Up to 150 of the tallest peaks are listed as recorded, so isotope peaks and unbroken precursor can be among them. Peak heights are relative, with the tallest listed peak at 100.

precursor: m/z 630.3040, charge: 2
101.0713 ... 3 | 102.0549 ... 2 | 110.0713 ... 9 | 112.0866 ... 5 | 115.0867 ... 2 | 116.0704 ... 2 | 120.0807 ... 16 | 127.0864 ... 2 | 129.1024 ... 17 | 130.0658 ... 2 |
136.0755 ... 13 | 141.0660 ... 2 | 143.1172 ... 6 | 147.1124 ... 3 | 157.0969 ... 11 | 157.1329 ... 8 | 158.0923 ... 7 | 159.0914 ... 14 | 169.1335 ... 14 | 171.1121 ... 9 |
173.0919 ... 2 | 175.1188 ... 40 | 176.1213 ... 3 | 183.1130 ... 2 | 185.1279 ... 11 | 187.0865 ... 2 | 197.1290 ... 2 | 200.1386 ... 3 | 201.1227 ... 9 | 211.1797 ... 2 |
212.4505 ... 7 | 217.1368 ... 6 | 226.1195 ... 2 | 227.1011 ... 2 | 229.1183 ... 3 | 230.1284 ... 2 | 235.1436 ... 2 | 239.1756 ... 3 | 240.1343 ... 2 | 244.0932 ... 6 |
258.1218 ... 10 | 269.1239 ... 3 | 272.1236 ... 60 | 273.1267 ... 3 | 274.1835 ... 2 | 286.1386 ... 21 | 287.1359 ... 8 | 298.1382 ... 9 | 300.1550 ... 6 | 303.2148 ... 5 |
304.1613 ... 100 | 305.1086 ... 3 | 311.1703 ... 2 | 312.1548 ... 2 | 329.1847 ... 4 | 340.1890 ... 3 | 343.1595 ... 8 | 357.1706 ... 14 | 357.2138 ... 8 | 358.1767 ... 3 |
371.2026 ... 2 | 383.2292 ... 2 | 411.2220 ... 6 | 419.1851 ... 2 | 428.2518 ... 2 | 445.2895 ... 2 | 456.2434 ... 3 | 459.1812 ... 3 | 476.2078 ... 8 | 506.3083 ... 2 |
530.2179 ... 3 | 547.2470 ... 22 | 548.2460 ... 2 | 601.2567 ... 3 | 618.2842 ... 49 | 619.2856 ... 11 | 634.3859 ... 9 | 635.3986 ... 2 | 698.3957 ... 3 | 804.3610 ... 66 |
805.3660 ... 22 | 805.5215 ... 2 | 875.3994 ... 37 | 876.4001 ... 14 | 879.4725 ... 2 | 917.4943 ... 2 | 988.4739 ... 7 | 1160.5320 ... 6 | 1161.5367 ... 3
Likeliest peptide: VGDLAWAAGDER, secure, 99%
Modified residues: none
Elemental formula: C54H82N16O19
Calculated monoisotopic mass: 1258.5942 Da
Matched intensity: 73%
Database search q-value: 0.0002
Protein match: Pyruvate dehydrogenase E1 component (aceE, N0BAX4)
Protein positions: 609-620
Fragment matches: 102.0549 imm(E), 112.0866 imm(R-NH3), 129.1024 a2, 157.0969 b2, 157.1329 internal-LA-CO, 158.0923 y1-NH3, 159.0914 imm(W), 175.1188 y1, 176.1213 y1 isotope, 185.1279 internal-LA, 201.1227 internal-DL-CO, 229.1183 internal-DL, 230.1284 internal-AW-CO, 244.0932 internal-AGD, 258.1218 internal-AW, 272.1236 b3, 273.1267 b3 isotope, 286.1386 internal-GDL, 287.1359 y2-NH3, 300.1550 internal-DLA, 304.1613 y2, 419.1851 y3, 428.2518 a5, 456.2434 b5, 459.1812 y4-NH3, 476.2078 y4, 530.2179 y5-NH3, 547.2470 y5, 548.2460 y5 isotope, 601.2567 y6-NH3, 618.2842 y6, 619.2856 y6 isotope, 804.3610 y7, 805.3660 y7 isotope, 875.3994 y8, 876.4001 y8 isotope, 988.4739 y9, 1160.5320 y11, 1161.5367 y11 isotope

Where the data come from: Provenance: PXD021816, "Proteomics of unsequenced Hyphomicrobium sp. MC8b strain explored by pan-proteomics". Sample species: Hyphomicrobium sp. MC8b. Sample details: strain: MC8b; material: cells; medium: mineral minimal medium; time: exponential phase; genome: PRJEB40967. Proteins were digested with trypsin. Data acquired on Q Exactive HF.